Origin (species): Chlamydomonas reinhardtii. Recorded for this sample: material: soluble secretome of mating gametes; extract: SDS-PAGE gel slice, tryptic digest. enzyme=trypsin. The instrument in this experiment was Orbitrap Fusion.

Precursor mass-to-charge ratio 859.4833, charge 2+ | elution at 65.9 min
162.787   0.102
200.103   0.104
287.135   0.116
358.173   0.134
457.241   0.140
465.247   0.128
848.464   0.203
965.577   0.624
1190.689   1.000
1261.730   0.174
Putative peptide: ASAQVAPQPAAAAAVAPVK (confidence 0.60) / something else (confidence 0.40)
Precursor neutral mass: 1716.952 Da
Peak labels: 1190.689 -> y13, 965.577 -> y11, 1261.730 -> y14, 457.241 -> b5, 358.173 -> b4, 465.247 -> internal PQPAA, 287.135 -> internal SAQ, 200.103 -> internal AQ